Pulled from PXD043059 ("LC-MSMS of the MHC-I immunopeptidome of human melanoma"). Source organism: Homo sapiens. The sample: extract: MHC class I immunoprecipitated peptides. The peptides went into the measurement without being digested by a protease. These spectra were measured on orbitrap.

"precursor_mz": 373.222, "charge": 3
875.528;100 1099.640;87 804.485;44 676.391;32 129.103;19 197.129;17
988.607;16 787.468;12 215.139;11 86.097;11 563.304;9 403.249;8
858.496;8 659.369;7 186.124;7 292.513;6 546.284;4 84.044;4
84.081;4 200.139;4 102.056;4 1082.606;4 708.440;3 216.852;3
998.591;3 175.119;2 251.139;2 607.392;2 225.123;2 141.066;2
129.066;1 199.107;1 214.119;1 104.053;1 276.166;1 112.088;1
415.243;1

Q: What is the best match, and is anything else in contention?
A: ELAKIMRTR
How sure: confident, 99%

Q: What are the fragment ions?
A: 875.53 (y7) | 804.49 (y6) | 676.39 (y5) | 988.61 (y8) | 215.14 (a2) | 86.10 (imm L/I) | 563.30 (y4) | 858.50 (y7-NH3) | 659.37 (y5-NH3) | 292.51 (y7(3+)) | 546.28 (y4-NH3) | 84.04 (imm E-H2O) | 84.08 (imm K-NH3) | 200.14 (AK internal) | 102.06 (a1) | 175.12 (y1) | 225.12 (b2-H2O) | 104.05 (imm M) | 276.17 (y2) | 112.09 (imm R-NH3) | 415.24 (y3-NH3)